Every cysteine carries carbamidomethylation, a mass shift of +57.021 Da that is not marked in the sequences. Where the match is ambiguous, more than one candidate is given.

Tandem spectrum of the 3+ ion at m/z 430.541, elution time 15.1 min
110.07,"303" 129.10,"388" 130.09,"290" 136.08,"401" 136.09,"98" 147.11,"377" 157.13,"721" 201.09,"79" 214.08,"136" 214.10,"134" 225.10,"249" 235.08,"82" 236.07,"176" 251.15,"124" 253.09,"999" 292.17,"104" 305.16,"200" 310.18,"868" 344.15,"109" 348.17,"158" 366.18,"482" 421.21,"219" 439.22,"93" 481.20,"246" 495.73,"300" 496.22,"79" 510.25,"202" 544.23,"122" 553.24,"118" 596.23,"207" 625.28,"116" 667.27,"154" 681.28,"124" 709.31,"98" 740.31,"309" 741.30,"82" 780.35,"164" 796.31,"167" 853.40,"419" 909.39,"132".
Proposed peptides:
  ALDHLDDAEYK (confidence 90%)
Mods: none
Calculated monoisotopic mass: 1288.5935 Da
Bond coverage: 9 of 10
Fragment matches:
110.07,"303"[imm(H)] 129.10,"388"[y1-H2O] 130.09,"290"[y1-NH3] 136.08,"401"[imm(Y)] 136.09,"98"[n/a] 147.11,"377"[y1] 157.13,"721"[a2] 201.09,"79"[internal AE] 214.08,"136"[n/a] 214.10,"134"[n/a] 225.10,"249"[internal DH-CO] 235.08,"82"[n/a] 236.07,"176"[n/a] 251.15,"124"[internal HL] 253.09,"999"[internal DH] 292.17,"104"[y2-H2O] 305.16,"200"[n/a] 310.18,"868"[y2] 344.15,"109"[internal LDD] 348.17,"158"[n/a] 366.18,"482"[internal LDH] 421.21,"219"[y3-H2O] 439.22,"93"[y3] 481.20,"246"[internal DHLD] 495.73,"300"[y8^2+] 496.22,"79"[n/a] 510.25,"202"[y4] 544.23,"122"[y9-H2O^2+] 553.24,"118"[y9^2+] 596.23,"207"[n/a] 625.28,"116"[y5] 667.27,"154"[n/a] 681.28,"124"[n/a] 709.31,"98"[n/a] 740.31,"309"[y6] 741.30,"82"[n/a] 780.35,"164"[b7] 796.31,"167"[n/a] 853.40,"419"[y7] 909.39,"132"[n/a].

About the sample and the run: Species listed for the study: Gasterosteus aculeatus and Schistocephalus solidus. Sample details: setting: wild-caught, freshwater lake. Cleaved with trypsin. The instrument in this experiment was Q Exactive HF-X.